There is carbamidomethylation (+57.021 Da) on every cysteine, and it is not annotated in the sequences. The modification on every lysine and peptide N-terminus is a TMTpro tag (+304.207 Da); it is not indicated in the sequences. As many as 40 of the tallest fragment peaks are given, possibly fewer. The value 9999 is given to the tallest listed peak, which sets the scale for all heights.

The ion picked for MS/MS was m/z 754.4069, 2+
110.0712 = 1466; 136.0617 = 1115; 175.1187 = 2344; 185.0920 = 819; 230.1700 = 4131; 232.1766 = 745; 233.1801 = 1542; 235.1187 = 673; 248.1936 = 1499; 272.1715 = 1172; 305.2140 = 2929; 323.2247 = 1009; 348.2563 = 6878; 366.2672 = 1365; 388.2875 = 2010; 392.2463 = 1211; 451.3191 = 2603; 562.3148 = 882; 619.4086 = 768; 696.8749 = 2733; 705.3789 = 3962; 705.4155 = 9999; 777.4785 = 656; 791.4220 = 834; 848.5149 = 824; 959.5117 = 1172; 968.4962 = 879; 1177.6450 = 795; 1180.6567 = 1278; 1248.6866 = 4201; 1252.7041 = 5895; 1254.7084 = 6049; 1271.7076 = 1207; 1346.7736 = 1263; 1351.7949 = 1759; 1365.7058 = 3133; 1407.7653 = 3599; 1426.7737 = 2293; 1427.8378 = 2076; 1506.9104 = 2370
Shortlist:
- GAEASAVS(+79.97)K (near certain)
Modified residues: phosphorylation on S8 | Theoretical neutral mass: 1506.7940 Da | Precursor mass error: +3.5 ppm | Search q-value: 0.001 | Protein: MARCKS-related protein (Marcksl1, Q9EPH2) | Species: Rattus norvegicus | Residues the ladder does not order: G1-E3, A4-A6, V7-S8
Fragment ions: 305.2140 = whole tag, 451.3191 = y1, 562.3148 = b3, 619.4086 = y3-H3PO4, 705.4155 = prec-H3PO4++, 777.4785 = y5-H3PO4, 791.4220 = b6, 848.5149 = y6-H3PO4, 959.5117 = b8-H3PO4

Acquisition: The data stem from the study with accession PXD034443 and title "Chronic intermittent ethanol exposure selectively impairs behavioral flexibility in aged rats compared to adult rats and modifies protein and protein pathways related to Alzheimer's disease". The sample was sourced from Rattus norvegicus. The sample: material: hippocampus; time: aged (70 weeks old at start); extract: phosphopeptide enrichment; tmt mix: ethanol gavage and water gavage rats; fraction: 5. Proteolysis: trypsin. Which instrument? Q Exactive HF.